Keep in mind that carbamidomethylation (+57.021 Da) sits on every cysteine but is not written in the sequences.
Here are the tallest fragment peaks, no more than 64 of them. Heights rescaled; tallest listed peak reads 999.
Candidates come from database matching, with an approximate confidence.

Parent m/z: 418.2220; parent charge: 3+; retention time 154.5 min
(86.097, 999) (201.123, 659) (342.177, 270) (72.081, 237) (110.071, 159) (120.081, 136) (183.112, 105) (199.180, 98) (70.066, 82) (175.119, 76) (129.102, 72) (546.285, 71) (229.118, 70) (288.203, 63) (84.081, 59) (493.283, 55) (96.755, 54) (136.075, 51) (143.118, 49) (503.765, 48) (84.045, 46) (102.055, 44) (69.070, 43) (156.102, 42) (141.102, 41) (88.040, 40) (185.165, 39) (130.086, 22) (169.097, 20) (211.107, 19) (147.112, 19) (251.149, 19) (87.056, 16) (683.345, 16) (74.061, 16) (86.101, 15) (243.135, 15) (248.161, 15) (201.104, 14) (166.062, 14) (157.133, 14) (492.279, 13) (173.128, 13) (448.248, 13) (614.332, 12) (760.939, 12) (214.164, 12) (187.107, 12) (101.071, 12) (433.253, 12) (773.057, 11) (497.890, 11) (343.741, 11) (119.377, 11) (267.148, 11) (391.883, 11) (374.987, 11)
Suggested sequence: DLEVIHEELR
Est. probability: 0.98
Modified residues: none
Formula: C54H89N15O19
Theoretical neutral mass: 1251.6459 Da
Bonds covered: 6 of 9
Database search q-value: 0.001
Source protein: Obg-like ATPase 1 (TRIADDRAFT_30808, B3S896)
Position in protein: 137-146
Residues whose order the peaks leave open: D1-L2, V4-I5
Peak annotations: 86.097 -> immonium L/I; 201.123 -> a2; 342.177 -> y5++; 72.081 -> immonium V; 110.071 -> immonium H; 175.119 -> y1; 546.285 -> y4; 229.118 -> b2; 288.203 -> y2; 503.765 -> y8-H2O++; 84.045 -> immonium E-H2O; 102.055 -> immonium E; 88.040 -> a1; 211.107 -> b2-H2O; 251.149 -> int. IH; 683.345 -> y5; 243.135 -> int. LE; 448.248 -> y7++

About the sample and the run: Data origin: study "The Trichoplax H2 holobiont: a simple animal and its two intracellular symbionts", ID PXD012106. Sample species: Trichoplax sp. H2. The sample: material: whole animals. Digested with trypsin. The instrument was Q Exactive, and the fragmentation method was HCD.